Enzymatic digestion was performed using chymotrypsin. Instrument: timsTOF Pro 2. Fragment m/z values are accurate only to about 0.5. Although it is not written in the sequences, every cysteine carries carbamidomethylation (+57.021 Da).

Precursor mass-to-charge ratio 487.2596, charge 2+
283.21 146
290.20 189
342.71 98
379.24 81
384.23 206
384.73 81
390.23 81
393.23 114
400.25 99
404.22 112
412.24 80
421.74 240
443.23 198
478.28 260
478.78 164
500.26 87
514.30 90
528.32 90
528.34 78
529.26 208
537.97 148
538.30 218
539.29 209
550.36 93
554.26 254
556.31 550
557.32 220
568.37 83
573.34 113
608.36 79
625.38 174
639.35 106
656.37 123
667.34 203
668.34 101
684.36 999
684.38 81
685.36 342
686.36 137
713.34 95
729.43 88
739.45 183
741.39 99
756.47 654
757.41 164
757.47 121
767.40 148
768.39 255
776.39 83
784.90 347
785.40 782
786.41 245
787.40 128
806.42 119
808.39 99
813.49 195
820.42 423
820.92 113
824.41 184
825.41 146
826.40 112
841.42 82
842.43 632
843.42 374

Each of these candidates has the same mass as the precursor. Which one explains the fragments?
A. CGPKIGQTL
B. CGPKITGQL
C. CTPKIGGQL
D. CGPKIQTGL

D
Looking at matched b and y ions, we get 7 for A, 6 for B, 3 for C and 11 for D.

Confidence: high, 99%
Marked peaks: 290.20 y3+ | 756.47 y7+ | 813.49 y8+ | 443.23 b4+ | 556.31 b5+ | 684.36 b6+ | 785.40 b7+ | 842.43 b8+ | 400.25 y4-H2O+ | 514.30 y5-NH3+ | 739.45 y7-NH3+ | 538.30 b5-H2O+ | 667.34 b6-NH3+ | 767.40 b7-H2O+ | 768.39 b7-NH3+ | 824.41 b8-H2O+ | 528.34 a5+ | 478.28 precursor-H2O++ | 557.32 b5+ isotope | 668.34 b6-NH3+ isotope | 757.41 y7+ isotope | 786.41 b7+ isotope | 843.42 b8+ isotope